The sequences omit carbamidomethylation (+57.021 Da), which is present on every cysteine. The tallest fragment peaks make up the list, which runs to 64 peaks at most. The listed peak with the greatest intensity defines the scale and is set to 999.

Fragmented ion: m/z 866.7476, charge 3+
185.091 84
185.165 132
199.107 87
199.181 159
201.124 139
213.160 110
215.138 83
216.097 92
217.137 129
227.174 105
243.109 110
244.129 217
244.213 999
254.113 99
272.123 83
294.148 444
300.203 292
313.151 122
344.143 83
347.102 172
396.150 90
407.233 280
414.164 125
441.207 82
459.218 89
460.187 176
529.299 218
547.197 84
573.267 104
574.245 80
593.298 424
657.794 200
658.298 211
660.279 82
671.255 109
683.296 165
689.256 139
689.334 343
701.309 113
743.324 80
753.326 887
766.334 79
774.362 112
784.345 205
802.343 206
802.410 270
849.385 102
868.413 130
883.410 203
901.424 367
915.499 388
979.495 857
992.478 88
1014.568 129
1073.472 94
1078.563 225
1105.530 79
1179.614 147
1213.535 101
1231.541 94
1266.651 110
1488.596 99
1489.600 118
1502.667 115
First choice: AATSQDDIVGDGTTSTVLLCGEIM[Oxidation]K (prob. 0.99)
Mods: oxidation on M24
Calculated monoisotopic mass: 2597.2200 Da
Mass error: +0.4 ppm
Intensity explained: 63%
Backbone bonds with an ion: 14 of 24
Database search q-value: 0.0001
Measured neutral mass: 2597.221 Da
Order taken from the database: A1-T3, S4-Q5, D7-V9, G10-D11, G12-T13, G21-E22, M24-K25
Assigned peaks: 753.33 is y6 | 979.50 is y8 | 294.15 is y2 | 593.30 is y5 | 915.50 is y8-CH4SO | 901.42 is b9 | 407.23 is y3 | 802.41 is y7-CH4SO | 1078.56 is y9 | 529.30 is y5-CH4SO | 244.13 is b3 | 784.35 is b8-H2O | 883.41 is b9-H2O | 460.19 is LCGE internal | 347.10 is CGE internal | 199.18 is LL-CO internal | 1179.61 is y10 | 201.12 is TV internal | 185.17 is IV-CO internal | 1014.57 is y9-CH4SO | 313.15 is b4-H2O | 1502.67 is b16-H2O | 1266.65 is y11 | 213.16 is IV internal | 671.26 is b7-H2O | 227.17 is LL internal | 849.39 is y7-NH3 | 1213.54 is b13-H2O | 1073.47 is b11 | 1231.54 is b13 | 216.10 is SQ internal | 459.22 is b5 | 272.12 is VGD internal | 344.14 is DDI internal | 441.21 is b5-H2O | 574.25 is b6

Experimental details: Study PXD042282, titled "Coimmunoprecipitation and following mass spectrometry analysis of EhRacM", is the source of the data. The sample was obtained from Entamoeba histolytica HM-1:IMSS. Recorded for this sample: strain: HM-1:IMSS; material: trophozoites; genotype: empty vector (pEhEx-HA mock); treatment: DSP crosslinking; medium: BIS medium; extract: anti-HA co-immunoprecipitation eluate. Protein cleavage by trypsin. The instrument in this experiment was Orbitrap Fusion Lumos.